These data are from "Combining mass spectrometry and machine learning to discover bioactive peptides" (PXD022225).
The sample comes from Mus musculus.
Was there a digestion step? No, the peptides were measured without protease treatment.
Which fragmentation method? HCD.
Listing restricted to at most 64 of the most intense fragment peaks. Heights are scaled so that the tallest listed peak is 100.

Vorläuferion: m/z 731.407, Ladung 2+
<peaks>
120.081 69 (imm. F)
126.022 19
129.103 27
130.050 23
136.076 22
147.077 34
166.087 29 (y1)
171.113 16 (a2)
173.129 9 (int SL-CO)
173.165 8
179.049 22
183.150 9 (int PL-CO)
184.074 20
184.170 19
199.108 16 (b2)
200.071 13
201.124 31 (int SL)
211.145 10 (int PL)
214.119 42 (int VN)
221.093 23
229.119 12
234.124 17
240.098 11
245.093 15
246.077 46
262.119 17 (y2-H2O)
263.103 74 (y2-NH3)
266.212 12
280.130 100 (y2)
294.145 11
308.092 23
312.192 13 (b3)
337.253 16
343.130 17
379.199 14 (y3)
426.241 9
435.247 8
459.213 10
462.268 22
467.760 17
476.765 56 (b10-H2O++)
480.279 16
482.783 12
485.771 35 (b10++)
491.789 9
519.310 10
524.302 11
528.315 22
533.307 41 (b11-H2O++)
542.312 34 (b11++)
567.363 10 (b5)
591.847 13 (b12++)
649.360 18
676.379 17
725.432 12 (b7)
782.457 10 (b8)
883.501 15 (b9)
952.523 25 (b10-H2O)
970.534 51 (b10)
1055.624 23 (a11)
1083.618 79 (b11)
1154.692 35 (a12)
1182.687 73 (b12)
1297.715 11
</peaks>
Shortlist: {"TPLVRSAGTSLVNF": "99%"}
PTMs: none | Chemical formula: C65H108N18O20 | Calculated monoisotopic mass: 1460.7987 Da | Matched intensity: 61% | Bond coverage: 10 of 13 | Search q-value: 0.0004 | Observed mass: 1460.799 Da | Stretches of unproven order: T1-P2, V4-R5, S6-A7